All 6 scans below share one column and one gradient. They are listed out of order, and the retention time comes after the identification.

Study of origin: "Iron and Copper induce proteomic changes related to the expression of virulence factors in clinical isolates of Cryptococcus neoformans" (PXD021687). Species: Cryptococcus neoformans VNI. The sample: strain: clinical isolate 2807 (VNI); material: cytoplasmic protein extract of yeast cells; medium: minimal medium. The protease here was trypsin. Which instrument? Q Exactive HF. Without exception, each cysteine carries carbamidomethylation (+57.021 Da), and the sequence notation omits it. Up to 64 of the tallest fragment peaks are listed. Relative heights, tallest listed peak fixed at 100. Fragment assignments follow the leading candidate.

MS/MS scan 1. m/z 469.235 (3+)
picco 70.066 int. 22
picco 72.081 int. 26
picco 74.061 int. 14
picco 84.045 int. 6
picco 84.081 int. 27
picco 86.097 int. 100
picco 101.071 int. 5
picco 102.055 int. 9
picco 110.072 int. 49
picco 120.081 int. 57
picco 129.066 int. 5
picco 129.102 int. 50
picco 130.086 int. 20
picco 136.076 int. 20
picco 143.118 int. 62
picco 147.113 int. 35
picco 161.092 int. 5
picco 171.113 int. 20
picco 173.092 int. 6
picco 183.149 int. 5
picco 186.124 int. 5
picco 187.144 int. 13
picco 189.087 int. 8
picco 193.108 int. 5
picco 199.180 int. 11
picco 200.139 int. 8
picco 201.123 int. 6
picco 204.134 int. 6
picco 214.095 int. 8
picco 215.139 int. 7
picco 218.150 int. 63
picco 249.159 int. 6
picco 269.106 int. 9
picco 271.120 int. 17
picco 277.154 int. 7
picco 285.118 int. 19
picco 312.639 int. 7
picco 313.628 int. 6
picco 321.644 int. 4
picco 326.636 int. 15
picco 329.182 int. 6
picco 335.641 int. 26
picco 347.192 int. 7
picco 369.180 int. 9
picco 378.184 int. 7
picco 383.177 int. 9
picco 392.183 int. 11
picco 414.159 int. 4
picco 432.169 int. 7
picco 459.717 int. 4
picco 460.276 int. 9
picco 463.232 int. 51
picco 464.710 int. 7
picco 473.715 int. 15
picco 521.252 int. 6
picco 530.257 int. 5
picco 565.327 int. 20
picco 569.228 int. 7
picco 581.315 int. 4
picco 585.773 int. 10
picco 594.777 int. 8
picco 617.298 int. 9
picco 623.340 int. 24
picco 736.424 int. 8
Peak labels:
| m/z | ion |
|---|---|
| 74.061 | y1++ |
| 84.045 | Imm-E-H2O |
| 84.081 | Imm-K-NH3 |
| 86.097 | Imm-L/I |
| 102.055 | Imm-E |
| 110.072 | Imm-H |
| 129.102 | y1-H2O |
| 130.086 | y1-NH3 |
| 136.076 | Imm-Y |
| 147.113 | y1 |
| 187.144 | int. TL-CO |
| 200.139 | y2-H2O |
| 201.123 | y2-NH3 |
| 215.139 | int. TL |
| 218.150 | y2 |
| 249.159 | int. LY-CO |
| 269.106 | b2 |
| 277.154 | int. LY |
| 285.118 | b4++ |
| 326.636 | b5-H2O++ |
| 329.182 | y3-H2O |
| 335.641 | b5++ |
| 347.192 | y3 |
| 383.177 | b6-H2O++ |
| 392.183 | b6++ |
| 414.159 | b3-H2O |
| 432.169 | b3 |
| 460.276 | y4 |
| 463.232 | p-H2O+++ |
| 464.710 | b7-H2O++ |
| 473.715 | b7++ |
| 521.252 | b8-H2O++ |
| 530.257 | b8++ |
| 569.228 | b4 |
| 585.773 | b9-H2O++ |
| 594.777 | b9++ |
| 623.340 | y5 |
| 736.424 | y6 |
Top hit: HMYHTLYLEAK [high, 99%]
RT (min): 46.8

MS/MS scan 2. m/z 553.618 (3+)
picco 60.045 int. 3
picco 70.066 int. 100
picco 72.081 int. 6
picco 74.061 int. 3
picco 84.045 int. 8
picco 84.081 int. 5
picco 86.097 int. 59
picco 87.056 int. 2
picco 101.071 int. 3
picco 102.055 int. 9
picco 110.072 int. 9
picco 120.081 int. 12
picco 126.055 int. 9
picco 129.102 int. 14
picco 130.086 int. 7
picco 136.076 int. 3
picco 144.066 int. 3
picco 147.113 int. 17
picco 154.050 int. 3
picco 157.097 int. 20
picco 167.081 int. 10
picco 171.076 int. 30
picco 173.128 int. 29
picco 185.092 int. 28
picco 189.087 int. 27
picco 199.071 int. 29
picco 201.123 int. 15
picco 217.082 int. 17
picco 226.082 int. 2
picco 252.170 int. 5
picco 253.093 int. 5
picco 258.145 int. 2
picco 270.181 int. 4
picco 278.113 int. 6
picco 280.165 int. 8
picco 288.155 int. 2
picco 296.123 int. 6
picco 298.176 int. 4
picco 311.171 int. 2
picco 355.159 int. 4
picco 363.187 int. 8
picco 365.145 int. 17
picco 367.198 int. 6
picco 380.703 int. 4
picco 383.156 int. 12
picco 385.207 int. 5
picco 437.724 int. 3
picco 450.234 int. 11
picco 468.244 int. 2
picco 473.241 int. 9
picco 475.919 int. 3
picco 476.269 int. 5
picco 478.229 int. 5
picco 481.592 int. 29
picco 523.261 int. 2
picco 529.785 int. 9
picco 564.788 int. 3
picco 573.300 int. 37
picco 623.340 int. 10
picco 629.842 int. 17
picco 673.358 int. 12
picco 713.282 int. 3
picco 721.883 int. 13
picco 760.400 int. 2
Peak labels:
| m/z | ion |
|---|---|
| 60.045 | Imm-S |
| 70.066 | Imm-P |
| 74.061 | y1++ |
| 84.045 | Imm-E-H2O |
| 84.081 | Imm-K-NH3 |
| 86.097 | Imm-L/I |
| 87.056 | Imm-N |
| 102.055 | a1 |
| 110.072 | Imm-H |
| 120.081 | Imm-F |
| 129.102 | y1-H2O |
| 130.086 | y1-NH3 |
| 147.113 | y1 |
| 157.097 | int. SP-CO |
| 167.081 | int. SP-H2O |
| 173.128 | int. SI-CO |
| 185.092 | int. SP |
| 189.087 | a2 |
| 199.071 | b2-H2O |
| 201.123 | int. SI |
| 217.082 | b2 |
| 258.145 | y2-H2O |
| 280.165 | int. PSI-H2O |
| 288.155 | int. SIS |
| 296.123 | b3-H2O |
| 298.176 | int. PSI |
| 363.187 | y3 |
| 380.703 | y6++ |
| 383.156 | b4-H2O |
| 385.207 | int. SPSI |
| 437.724 | y7++ |
| 473.241 | y8++ |
| 476.269 | y4 |
| 481.592 | y13+++ |
| 529.785 | y9++ |
| 564.788 | y10-NH3++ |
| 573.300 | y10++ |
| 623.340 | y5 |
| 629.842 | y11++ |
| 673.358 | y12++ |
| 721.883 | y13++ |
| 760.400 | y6 |
Top hit: ESPSISIANHFLSEK [high, 99%]
RT (min): 79.4

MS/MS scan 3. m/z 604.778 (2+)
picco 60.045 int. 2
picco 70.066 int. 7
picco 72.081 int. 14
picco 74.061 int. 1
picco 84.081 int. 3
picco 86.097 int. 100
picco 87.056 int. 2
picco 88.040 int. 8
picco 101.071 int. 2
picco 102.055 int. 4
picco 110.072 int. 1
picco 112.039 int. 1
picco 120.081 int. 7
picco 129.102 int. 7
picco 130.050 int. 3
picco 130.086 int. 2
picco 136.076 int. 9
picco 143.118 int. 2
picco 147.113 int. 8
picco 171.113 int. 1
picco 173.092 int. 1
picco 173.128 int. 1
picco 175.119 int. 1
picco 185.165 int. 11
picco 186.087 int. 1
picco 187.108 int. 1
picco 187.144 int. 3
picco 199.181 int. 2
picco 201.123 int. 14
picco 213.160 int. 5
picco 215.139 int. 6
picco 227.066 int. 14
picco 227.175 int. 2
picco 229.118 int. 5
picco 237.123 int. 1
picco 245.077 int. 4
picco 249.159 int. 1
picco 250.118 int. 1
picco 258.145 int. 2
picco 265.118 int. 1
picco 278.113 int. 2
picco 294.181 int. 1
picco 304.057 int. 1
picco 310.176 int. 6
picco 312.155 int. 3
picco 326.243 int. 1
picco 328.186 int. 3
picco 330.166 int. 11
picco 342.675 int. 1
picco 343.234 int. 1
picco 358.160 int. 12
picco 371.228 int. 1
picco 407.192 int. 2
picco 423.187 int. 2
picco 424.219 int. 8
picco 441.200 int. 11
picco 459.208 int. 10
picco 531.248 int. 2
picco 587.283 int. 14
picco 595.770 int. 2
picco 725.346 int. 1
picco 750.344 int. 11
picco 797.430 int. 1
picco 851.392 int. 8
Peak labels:
| m/z | ion |
|---|---|
| 60.045 | Imm-S |
| 74.061 | Imm-T |
| 84.081 | Imm-K-NH3 |
| 86.097 | Imm-L/I |
| 87.056 | Imm-N |
| 88.040 | Imm-D |
| 102.055 | a1 |
| 129.102 | y1-H2O |
| 130.050 | b1 |
| 130.086 | y1-NH3 |
| 136.076 | Imm-Y |
| 147.113 | y1 |
| 187.144 | int. LT-CO |
| 201.123 | int. DL-CO |
| 215.139 | int. LT |
| 227.066 | b2-H2O |
| 229.118 | int. DL |
| 237.123 | int. TY-CO |
| 245.077 | b2 |
| 250.118 | int. YN-CO |
| 265.118 | int. TY |
| 278.113 | int. YN |
| 310.176 | y2 |
| 330.166 | a3 |
| 358.160 | b3 |
| 407.192 | y3-NH3 |
| 424.219 | y3 |
| 441.200 | b4-H2O |
| 459.208 | b4 |
| 531.248 | y8-H2O++ |
| 587.283 | y4 |
| 595.770 | p-H2O++ |
| 750.344 | y5 |
| 851.392 | y6 |
Top hit: (+42.01)-SDLTYYNYK [high, 99%]
RT (min): 82.3

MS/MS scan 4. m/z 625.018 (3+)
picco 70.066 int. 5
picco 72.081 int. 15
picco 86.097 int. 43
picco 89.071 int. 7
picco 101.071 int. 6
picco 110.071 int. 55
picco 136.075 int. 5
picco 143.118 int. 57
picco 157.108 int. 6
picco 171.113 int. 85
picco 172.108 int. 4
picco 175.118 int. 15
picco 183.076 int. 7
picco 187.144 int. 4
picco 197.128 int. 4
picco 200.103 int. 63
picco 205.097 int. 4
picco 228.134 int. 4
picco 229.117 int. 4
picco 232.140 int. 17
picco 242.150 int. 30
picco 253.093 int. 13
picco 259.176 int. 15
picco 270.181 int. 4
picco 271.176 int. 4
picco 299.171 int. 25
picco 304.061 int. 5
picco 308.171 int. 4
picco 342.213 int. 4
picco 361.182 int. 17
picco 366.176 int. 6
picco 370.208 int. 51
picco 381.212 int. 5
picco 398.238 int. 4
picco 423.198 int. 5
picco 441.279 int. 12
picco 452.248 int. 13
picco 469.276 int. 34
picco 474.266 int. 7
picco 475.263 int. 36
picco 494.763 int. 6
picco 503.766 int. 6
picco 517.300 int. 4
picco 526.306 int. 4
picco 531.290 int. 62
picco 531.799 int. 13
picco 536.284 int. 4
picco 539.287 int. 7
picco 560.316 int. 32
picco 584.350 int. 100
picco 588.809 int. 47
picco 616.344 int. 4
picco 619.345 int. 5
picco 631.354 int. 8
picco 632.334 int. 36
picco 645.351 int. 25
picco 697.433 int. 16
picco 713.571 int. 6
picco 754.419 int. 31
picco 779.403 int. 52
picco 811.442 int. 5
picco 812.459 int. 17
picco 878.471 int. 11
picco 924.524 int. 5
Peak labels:
| m/z | ion |
|---|---|
| 70.066 | Imm-P |
| 86.097 | Imm-L/I |
| 101.071 | Imm-Q |
| 110.071 | Imm-H |
| 143.118 | int. GL-CO |
| 157.108 | y1-H2O |
| 171.113 | int. GL |
| 172.108 | int. AQ-CO |
| 175.118 | y1 |
| 200.103 | int. AQ |
| 229.117 | int. ID |
| 242.150 | int. QI |
| 253.093 | int. HD |
| 271.176 | y2-NH3 |
| 308.171 | int. GLH |
| 366.176 | int. LHD |
| 370.208 | int. QQI |
| 423.198 | int. DGLH |
| 475.263 | y8++ |
| 526.306 | b4 |
| 531.290 | b9++ |
| 560.316 | y10++ |
| 584.350 | y5 |
| 588.809 | b10++ |
| 619.345 | p-NH3+++ |
| 645.351 | b11++ |
| 697.433 | y6 |
| 754.419 | b6 |
| 811.442 | b7 |
| 812.459 | y7 |
| 924.524 | b8 |
Top hit: RQQIIDGLHDIPAQIR [high, 99%]
RT (min): 71.8

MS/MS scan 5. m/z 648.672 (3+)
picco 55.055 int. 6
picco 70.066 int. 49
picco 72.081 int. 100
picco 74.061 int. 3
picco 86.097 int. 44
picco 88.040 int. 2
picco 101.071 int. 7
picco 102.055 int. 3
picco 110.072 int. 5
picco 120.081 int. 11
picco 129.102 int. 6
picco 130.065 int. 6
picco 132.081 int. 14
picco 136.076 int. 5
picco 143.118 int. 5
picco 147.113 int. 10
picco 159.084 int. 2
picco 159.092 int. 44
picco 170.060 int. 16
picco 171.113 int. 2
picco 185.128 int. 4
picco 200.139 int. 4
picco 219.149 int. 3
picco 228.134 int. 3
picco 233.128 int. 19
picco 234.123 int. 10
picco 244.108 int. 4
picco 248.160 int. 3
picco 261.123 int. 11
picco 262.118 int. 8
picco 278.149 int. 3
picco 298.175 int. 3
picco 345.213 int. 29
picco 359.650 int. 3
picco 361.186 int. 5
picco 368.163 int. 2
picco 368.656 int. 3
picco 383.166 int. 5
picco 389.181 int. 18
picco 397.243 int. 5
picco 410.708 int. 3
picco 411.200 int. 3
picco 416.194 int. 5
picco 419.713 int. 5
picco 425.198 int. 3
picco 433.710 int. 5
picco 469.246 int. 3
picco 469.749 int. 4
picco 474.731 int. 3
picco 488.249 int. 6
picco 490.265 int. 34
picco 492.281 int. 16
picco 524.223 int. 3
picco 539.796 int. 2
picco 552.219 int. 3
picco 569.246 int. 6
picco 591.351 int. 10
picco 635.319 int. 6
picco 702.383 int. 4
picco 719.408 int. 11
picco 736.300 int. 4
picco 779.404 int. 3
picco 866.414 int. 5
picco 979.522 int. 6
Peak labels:
| m/z | ion |
|---|---|
| 70.066 | Imm-P |
| 72.081 | Imm-V |
| 74.061 | y1++ |
| 86.097 | Imm-L/I |
| 101.071 | Imm-Q |
| 110.072 | Imm-H |
| 120.081 | Imm-F |
| 129.102 | y1-H2O |
| 136.076 | Imm-Y |
| 147.113 | y1 |
| 159.092 | Imm-W |
| 200.139 | int. QV-CO |
| 228.134 | int. QV |
| 233.128 | int. PY-CO |
| 244.108 | b2 |
| 248.160 | y2 |
| 261.123 | int. PY |
| 298.175 | int. PSI |
| 345.213 | y3 |
| 368.163 | b7-H2O++ |
| 383.166 | int. GTSH |
| 389.181 | int. PYQ |
| 397.243 | int. PSIV |
| 433.710 | b8++ |
| 488.249 | int. VPYQ |
| 490.265 | y8++ |
| 492.281 | y4 |
| 539.796 | y9++ |
| 569.246 | b5 |
| 591.351 | y5 |
| 635.319 | int. PYQVF |
| 702.383 | y6-NH3 |
| 719.408 | y6 |
| 866.414 | b8 |
| 979.522 | y8 |
Top hit: WGTSHPSIVPYQVFPTK [high, 99%]
RT (min): 88.8

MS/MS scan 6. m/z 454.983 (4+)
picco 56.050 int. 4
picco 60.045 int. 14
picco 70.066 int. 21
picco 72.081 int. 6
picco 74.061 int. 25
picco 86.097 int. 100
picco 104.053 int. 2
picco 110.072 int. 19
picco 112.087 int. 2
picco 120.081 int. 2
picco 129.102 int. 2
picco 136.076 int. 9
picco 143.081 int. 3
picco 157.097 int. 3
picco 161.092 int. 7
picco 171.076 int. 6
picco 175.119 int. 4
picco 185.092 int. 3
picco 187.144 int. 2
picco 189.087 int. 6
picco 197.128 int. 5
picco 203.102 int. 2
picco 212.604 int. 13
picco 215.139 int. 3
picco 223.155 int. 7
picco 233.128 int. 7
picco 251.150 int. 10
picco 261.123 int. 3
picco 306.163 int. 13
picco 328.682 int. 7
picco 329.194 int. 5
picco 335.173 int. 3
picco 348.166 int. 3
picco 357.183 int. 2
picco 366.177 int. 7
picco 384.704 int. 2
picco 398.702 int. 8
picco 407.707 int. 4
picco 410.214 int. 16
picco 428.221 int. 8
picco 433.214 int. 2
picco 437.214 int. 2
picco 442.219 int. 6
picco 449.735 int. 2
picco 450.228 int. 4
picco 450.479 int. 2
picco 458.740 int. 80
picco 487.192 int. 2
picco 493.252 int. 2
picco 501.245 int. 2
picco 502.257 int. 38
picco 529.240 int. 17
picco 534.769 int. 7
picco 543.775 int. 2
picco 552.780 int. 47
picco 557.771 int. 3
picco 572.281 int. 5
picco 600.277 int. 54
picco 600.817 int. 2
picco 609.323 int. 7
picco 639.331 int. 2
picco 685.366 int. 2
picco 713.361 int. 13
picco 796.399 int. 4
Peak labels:
| m/z | ion |
|---|---|
| 60.045 | Imm-S |
| 70.066 | Imm-P |
| 74.061 | Imm-T |
| 86.097 | Imm-L/I |
| 110.072 | Imm-H |
| 112.087 | Imm-R-NH3 |
| 136.076 | Imm-Y |
| 157.097 | int. SP-CO |
| 161.092 | int. TS-CO |
| 171.076 | int. TS-H2O |
| 175.119 | y1 |
| 185.092 | int. SP |
| 187.144 | int. LT-CO |
| 189.087 | int. TS |
| 197.128 | int. LT-H2O |
| 215.139 | int. LT |
| 223.155 | a2 |
| 233.128 | int. PY-CO |
| 251.150 | b2 |
| 261.123 | int. PY |
| 306.163 | y9+++ |
| 328.682 | y7++ |
| 329.194 | y3 |
| 335.173 | y10+++ |
| 348.166 | b3-H2O |
| 357.183 | b6++ |
| 366.177 | b3 |
| 398.702 | b7-H2O++ |
| 407.707 | b7++ |
| 410.214 | y8++ |
| 442.219 | b8-H2O++ |
| 450.228 | y9-NH3++ |
| 450.479 | p-H2O++++ |
| 458.740 | y9++ |
| 493.252 | y10-H2O++ |
| 501.245 | a4 |
| 502.257 | y10++ |
| 529.240 | b4 |
| 543.775 | y11-H2O++ |
| 552.780 | y11++ |
| 572.281 | b10-H2O++ |
| 600.277 | b5 |
| 609.323 | y12++ |
| 639.331 | y7-NH3 |
| 685.366 | a6 |
| 713.361 | b6 |
| 796.399 | b7-H2O |
Top hit: HIDYALTSPYGGGRPGR [high, 99%]
RT (min): 50.8